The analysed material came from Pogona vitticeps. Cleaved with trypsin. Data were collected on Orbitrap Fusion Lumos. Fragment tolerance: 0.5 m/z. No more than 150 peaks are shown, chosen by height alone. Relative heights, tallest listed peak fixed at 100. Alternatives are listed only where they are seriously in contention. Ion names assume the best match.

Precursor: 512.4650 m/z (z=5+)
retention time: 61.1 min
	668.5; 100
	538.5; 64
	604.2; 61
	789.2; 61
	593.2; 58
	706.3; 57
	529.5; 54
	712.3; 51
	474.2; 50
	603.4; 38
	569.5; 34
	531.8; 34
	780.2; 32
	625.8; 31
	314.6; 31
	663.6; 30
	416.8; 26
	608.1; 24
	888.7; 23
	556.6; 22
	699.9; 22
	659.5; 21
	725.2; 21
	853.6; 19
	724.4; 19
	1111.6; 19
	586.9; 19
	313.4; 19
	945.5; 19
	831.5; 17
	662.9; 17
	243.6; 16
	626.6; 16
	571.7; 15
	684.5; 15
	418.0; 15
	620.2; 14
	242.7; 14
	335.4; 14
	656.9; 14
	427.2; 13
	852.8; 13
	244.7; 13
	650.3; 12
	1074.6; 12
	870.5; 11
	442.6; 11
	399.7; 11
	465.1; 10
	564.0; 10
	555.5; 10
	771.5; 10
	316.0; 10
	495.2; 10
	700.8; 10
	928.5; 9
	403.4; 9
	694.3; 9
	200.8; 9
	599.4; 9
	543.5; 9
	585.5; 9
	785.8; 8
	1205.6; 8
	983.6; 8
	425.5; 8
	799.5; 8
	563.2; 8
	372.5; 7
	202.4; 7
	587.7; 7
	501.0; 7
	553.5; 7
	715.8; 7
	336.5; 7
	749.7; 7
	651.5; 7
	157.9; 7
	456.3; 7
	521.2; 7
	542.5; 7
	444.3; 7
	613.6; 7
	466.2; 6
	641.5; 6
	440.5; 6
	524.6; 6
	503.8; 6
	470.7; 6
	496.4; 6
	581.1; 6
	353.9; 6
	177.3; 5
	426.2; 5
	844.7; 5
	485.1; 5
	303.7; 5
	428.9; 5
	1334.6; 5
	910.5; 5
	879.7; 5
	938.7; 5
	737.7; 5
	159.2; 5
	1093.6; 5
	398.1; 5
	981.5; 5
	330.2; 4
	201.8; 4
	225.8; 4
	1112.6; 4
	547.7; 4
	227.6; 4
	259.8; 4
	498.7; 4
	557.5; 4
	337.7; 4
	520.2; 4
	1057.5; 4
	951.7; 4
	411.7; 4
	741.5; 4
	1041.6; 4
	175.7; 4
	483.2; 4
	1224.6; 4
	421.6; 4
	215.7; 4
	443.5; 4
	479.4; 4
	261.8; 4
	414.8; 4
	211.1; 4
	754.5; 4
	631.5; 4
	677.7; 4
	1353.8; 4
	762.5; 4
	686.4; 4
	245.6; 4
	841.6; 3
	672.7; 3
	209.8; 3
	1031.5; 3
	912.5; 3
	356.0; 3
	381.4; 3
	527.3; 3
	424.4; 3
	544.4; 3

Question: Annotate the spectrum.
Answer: 303.7 -> y(2), 531.8 -> y(4), 789.2 -> y(12)++, 888.7 -> y(14)++, 313.4 -> b(3), 556.6 -> b(10)++, 399.7 -> y(3)-NH3

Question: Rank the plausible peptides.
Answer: IQAIEEVAKELEMENYHDIKR - near certain, 99%

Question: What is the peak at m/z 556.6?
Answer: The peak at m/z 556.6 comes from b(10)++, that is, the first 10 residues (IQAIEEVAKE), charge 2+.

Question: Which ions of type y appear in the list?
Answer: y2, y4, y12 and y14.

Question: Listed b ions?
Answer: b3 and b10.

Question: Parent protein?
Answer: Spectrin beta chain (SPTB, A0ABM5F7S3), residues 478 to 498.